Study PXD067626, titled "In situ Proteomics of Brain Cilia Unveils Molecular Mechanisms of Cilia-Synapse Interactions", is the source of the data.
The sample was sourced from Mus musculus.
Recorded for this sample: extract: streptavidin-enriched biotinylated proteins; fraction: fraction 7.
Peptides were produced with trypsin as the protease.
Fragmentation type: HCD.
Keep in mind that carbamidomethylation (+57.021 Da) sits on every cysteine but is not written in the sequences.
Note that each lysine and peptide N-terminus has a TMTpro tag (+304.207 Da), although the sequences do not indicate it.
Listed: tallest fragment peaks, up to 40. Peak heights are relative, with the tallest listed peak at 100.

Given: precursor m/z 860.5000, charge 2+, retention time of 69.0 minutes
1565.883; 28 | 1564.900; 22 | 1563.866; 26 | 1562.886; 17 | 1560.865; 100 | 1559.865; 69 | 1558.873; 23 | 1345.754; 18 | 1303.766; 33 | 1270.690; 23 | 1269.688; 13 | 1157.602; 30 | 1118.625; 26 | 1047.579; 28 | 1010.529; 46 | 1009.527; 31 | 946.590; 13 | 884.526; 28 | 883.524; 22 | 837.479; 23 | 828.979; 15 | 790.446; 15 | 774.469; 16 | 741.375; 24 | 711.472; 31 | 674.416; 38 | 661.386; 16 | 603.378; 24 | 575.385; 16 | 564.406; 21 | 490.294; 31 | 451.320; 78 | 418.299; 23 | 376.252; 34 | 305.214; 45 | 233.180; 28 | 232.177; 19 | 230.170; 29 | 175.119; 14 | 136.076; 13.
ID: ANLAYGDFIK
Certainty: high, 99%
PTMs: only the fixed ones
Chemical formula: C68[13C]14H128N14[15N]4O21
Precursor error: +0.1 ppm
Share of listed intensity explained: 37%
Bond coverage: 8 of 9
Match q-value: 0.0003
Protein: Membrane-associated phosphatidylinositol transfer protein 2 (Pitpnm2, Q6ZPQ6)
Taxon: Mus musculus
Observed mass: 1718.985 Da
Stretches of unproven order: G6-D7
Fragment annotation:
* 136.076 = imm. Y
* 305.214 = whole tag
* 376.252 = b1
* 451.320 = y1
* 490.294 = b2
* 564.406 = y2
* 575.385 = a3
* 603.378 = b3
* 674.416 = b4
* 711.472 = y3
* 837.479 = b5
* 883.524 = y5
* 1009.527 = b7
* 1269.688 = b9